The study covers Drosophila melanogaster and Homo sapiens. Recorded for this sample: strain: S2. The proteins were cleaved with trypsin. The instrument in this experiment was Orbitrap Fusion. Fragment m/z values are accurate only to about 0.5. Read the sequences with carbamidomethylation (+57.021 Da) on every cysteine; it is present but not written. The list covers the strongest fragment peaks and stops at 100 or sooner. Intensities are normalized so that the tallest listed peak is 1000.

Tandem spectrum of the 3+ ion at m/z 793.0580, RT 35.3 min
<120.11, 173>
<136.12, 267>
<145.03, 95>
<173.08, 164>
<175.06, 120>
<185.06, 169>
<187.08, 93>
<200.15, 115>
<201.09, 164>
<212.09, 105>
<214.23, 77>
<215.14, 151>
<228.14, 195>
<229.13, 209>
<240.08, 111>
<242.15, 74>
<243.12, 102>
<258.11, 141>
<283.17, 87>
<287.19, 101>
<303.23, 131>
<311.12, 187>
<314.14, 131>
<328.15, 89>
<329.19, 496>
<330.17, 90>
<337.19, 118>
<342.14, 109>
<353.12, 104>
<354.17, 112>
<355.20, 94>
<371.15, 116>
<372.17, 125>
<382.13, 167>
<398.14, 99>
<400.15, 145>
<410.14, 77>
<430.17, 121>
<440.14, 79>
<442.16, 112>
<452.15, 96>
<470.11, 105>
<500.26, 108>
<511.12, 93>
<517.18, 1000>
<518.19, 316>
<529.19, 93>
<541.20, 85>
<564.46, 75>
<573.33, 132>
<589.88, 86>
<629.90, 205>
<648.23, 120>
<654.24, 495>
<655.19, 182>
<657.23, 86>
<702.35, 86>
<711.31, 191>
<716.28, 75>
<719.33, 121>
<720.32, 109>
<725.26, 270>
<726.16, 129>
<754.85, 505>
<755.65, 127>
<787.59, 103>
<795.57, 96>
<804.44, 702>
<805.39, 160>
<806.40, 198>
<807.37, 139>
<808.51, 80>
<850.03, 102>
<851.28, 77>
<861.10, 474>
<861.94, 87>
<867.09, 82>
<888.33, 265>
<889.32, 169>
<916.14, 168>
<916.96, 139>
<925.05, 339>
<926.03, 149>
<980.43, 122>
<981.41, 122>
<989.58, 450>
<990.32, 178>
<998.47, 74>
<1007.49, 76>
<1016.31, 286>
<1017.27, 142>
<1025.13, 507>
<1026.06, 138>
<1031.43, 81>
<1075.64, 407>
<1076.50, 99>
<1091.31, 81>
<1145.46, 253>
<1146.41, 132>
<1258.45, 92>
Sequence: GGITAEQIVSYLEQYAHPNMR
Est. probability: 99%
Mods: none; Elemental formula: C104H161N29O33S; Theoretical neutral mass: 2376.1532 Da; Error: -0.4 ppm; Intensity explained: 57%; Cleavages seen: 16 of 20; Order taken from the database: G1-I3, P18-M20
Labelled peaks:
  136.12 Imm-Y
  175.06 y1
  228.14 b3
  311.12 b4-18
  329.19 b4
  372.17 a5
  382.13 b5-18
  400.15 b5
  517.18 y4
  518.19 y4 13C
  529.19 b6
  573.33 y9^2+
  629.90 y10^2+
  654.24 y5
  655.19 y5 13C
  657.23 b7
  711.31 y11^2+
  725.26 y6
  726.16 y6 13C
  754.85 y12^2+
  804.44 y13^2+
  851.28 b9-18
  861.10 y14^2+
  888.33 y7
  889.32 y7 13C
  925.05 y15^2+
  989.58 y16^2+
  998.47 y8-18
  1016.31 y8
  1017.27 y8 13C
  1025.13 y17^2+
  1075.64 y18^2+
  1145.46 y9
  1146.41 y9 13C
  1258.45 y10